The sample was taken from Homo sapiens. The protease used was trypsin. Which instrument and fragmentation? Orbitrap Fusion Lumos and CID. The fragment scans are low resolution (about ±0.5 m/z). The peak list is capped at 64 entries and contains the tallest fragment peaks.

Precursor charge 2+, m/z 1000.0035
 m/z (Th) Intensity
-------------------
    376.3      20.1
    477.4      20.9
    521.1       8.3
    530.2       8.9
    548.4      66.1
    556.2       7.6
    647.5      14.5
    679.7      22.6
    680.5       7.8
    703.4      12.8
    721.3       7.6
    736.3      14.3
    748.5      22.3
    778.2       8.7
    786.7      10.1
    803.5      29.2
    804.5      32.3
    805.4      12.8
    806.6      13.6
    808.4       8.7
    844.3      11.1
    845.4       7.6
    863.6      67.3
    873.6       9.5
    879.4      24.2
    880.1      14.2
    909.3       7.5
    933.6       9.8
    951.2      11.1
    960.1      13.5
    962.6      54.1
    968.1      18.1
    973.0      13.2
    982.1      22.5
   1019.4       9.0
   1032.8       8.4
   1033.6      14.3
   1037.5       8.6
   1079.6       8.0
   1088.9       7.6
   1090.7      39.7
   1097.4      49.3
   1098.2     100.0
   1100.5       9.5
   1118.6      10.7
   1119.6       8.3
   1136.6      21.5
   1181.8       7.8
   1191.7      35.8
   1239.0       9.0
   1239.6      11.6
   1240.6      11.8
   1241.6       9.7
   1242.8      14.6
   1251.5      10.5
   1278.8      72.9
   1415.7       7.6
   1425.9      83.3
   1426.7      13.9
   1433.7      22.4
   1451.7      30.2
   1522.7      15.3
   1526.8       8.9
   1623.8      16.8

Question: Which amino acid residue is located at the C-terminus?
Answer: Lysine, K.

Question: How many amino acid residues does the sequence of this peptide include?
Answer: 16 amino acid residues.

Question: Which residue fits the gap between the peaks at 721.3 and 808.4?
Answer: The residue matching the gap of 87.1 is serine (S), residue mass 87.0.

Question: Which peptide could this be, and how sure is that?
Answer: GENSWFSTQVDTVATK(+229.16) [near certain, 99%]

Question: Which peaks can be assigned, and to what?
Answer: 376.3 y(1) +K(+229.16), 477.4 y(2) +T, 548.4 y(3) +A, 647.5 y(4) +V, 748.5 y(5) +T, 863.6 y(6) +D, 962.6 y(7) +V, 1090.7 y(8) +Q, 1191.7 y(9) +T, 1278.8 y(10) +S, 1425.9 y(11) +F, 806.6 y(12)(2+) +W, 721.3 b(6), 808.4 b(7) +S, 909.3 b(8) +T, 1037.5 b(9) +Q, 1136.6 b(10) +V, 1251.5 b(11) +D, 1451.7 b(13) +TV, 1522.7 b(14) +A, 1623.8 b(15) +T, 556.2 b(5)-H2O, 703.4 b(6)-H2O, 1019.4 b(9)-H2O, 1118.6 b(10)-H2O, 1433.7 b(13)-H2O, 1119.6 b(10)-H2O M+1, 1426.7 y(11) M+1

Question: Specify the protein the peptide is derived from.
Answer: Amino acid transporter heavy chain SLC3A2 (SLC3A2, P08195), residues 314 to 329.

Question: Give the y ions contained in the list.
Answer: y1, y2, y3, y4, y5, y6, y7, y8, y9, y10, y11 and y12.

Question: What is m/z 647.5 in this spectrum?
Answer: The m/z 647.5 peak is y(4), meaning the last 4 residues (VATK), charge 1+.

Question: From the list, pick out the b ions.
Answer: b6, b7, b8, b9, b10, b11, b13, b14 and b15.